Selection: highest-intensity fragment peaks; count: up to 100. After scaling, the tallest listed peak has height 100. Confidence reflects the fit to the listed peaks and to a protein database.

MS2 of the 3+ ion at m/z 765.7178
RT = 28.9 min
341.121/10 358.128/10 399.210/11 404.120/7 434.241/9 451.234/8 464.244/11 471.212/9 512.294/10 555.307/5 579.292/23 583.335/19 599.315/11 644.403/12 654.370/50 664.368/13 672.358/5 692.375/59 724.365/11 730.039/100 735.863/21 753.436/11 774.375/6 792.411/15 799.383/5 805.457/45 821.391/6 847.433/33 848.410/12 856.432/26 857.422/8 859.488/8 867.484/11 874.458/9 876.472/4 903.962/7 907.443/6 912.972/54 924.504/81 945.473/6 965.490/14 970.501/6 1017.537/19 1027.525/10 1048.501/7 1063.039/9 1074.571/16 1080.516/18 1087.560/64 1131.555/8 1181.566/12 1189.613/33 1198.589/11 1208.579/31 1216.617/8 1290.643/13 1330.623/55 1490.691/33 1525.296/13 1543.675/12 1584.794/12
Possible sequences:
* HLEAQLLC(+57.02)DQYGNVAALHSR: near certain, 99%
PTMs: carbamidomethylation on C8
Theoretical neutral mass: 2294.1226 Da
Mass error: +3.9 ppm
Bond coverage: 14 of 19
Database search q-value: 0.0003
From protein: Acetyl-CoA carboxylase 2 (ACC2, F4I1L3)
Organism: Arabidopsis thaliana
Assigned peaks: 399.21 = y_3; 434.24 = y_8++; 451.23 = b_4; 512.29 = y_4; 579.29 = b_5; 583.34 = y_5; 599.32 = y_11-H2O++; 654.37 = y_6; 692.38 = b_6; 753.44 = y_7; 805.46 = b_7; 821.39 = b_14++; 867.48 = y_8; 924.50 = y_9; 965.49 = b_8; 1080.52 = b_9; 1087.56 = y_10; 1198.59 = y_11-NH3; 1208.58 = b_10; 1490.69 = y_13

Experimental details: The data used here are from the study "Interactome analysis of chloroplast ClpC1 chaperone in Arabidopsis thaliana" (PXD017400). Species sampled: Arabidopsis thaliana. Conditions of this sample: material: rosette leaf, StrepTactin affinity eluate. The digest was prepared with trypsin. Which instrument? Q Exactive.